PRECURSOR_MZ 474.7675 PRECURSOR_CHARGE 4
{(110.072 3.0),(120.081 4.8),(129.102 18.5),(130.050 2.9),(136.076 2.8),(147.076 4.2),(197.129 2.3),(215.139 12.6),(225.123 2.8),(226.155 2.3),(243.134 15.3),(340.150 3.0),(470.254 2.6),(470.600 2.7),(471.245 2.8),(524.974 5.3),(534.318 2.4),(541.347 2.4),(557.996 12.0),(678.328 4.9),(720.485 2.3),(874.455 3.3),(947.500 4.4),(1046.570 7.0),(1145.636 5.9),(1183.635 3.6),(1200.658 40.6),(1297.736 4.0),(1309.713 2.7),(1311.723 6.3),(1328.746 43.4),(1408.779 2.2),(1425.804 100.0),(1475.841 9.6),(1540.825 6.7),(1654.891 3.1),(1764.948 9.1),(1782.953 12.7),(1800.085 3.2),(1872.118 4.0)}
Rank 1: IELDPKGRIPVNNRFQ
Certainty: 99%
Other contenders: none found
Mods: none | Chemical formula: C84H138N26O24 | Share of listed intensity explained: 74% | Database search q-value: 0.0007
Annotation: 147.076 is y1; 678.328 is y5; 874.455 is y7; 1200.658 is y10; 1328.746 is y11; 1425.804 is y12; 1540.825 is y13; 1782.953 is y15; 243.134 is b2; 471.245 is b4; 130.050 is y1-NH3; 1183.635 is y10-NH3; 1311.723 is y11-NH3; 1408.779 is y12-NH3; 1764.948 is y15-H2O; 225.123 is b2-H2O; 215.139 is a2; 197.129 is PV internal; 226.155 is PK internal; 120.081 is imm F

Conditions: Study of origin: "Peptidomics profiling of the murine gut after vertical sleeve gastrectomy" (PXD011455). Taxon: Mus musculus. The analysis was done without digesting the sample with a protease. Which instrument? Q Exactive.